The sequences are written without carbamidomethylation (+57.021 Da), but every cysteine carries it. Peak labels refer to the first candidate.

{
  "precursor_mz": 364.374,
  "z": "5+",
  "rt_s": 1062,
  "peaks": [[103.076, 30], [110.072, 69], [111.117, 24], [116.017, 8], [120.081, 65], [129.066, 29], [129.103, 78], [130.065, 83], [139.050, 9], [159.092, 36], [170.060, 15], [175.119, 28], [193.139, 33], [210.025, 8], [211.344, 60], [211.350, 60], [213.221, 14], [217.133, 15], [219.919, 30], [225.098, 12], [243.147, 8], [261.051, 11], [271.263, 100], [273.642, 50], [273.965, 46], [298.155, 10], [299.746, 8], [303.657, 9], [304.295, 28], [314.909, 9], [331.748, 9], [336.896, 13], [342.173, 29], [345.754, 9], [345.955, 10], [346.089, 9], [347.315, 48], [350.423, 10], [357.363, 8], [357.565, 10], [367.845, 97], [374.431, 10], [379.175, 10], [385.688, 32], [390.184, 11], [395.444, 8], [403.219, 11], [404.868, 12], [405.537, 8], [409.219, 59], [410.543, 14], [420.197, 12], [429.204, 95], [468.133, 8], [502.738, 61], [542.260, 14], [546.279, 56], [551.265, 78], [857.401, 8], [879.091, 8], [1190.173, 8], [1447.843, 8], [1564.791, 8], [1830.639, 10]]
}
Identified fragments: 175.12: y1+ +R, 409.22: y3+ +SF, 546.28: y4+ +H, 273.64: y4++, 342.17: y5++ +H, 385.69: y6++ +S, 857.40: y7+ +S, 429.20: y7++, 502.74: y8++ +F, 551.27: y9++ +P, 367.85: y9+++, 410.54: y10+++ +K, 420.20: y7-H2O++, 542.26: y9-H2O++, 225.10: b2-H2O+, 110.07: imm. H, 120.08: imm. F, 159.09: imm. W
Potential peptides:
* NQCWKPFSSHHSFR - confident
PTMs: only the fixed ones | Elemental formula: C81H112N26O21S | Intensity explained: 46% | Cleavages seen: 9 of 13 | Protein: Zinc finger protein 136 (ZNF136, P52737) | Residues: 143-156 | Measured neutral mass: 1816.834 Da | Stretches of unproven order: N1-W4, S12-F13

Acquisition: The sample was taken from Homo sapiens. Sample conditions: strain: U2OS; material: cells; method: Q Exactive HF; fraction: F6. Protease for the digest: trypsin. The method of fragmentation was HCD.